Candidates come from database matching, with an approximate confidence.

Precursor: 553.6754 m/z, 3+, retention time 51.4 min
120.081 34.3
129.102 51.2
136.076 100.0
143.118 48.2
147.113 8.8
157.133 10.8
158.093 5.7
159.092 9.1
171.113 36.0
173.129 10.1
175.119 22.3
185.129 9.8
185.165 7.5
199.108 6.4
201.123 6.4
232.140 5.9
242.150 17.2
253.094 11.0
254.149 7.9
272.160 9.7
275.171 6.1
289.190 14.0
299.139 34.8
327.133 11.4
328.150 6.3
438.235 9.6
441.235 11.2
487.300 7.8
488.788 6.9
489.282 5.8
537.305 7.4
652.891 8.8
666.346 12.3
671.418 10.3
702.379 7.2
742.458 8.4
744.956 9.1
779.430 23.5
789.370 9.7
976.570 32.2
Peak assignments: [(175.119, "y1 +R"), (232.140, "y2 +G"), (487.300, "y5 +ALA"), (671.418, "y7 +AI"), (742.458, "y8 +A"), (976.570, "y10 +PH"), (488.788, "y10++"), (652.891, "y13++ +SIK"), (744.956, "y15++ +AL"), (171.113, "b2 +AV"), (242.150, "b3 +A"), (158.093, "y1-NH3"), (143.118, "a2"), (254.149, "ALS-H2O internal"), (272.160, "ALS internal")]
Rank 1: AVALSIKPHAAIALAGR, 0.99
Formula: C75H131N23O19
Intensity explained: 36%
Backbone bonds with an ion: 9 of 16
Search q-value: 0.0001
Protein: Type I phosphodiesterase/nucleotide pyrophosphatase family protein (MXAN_4457, Q1D3Z5)
Residues: 152-168
Species: Myxococcus xanthus
Observed mass: 1658.004 Da
Residues whose order the peaks leave open: A1-V2, S5-K7, P8-H9, A11-I12, A13-A15
Another precursor seems to contribute: YYIEVYGAK, charge 2, m/z 553.28; its peaks: y1 147.113, y3 275.171, b2 327.133, y4 438.235, y5 537.305, y6 666.346, y7 779.430

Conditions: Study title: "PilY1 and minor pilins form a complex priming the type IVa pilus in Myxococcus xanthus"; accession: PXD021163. Sample source (organism): Myxococcus xanthus DK 1622. The sample: strain: DK1622 derivative. Digested with trypsin. The instrument in this experiment was Q Exactive.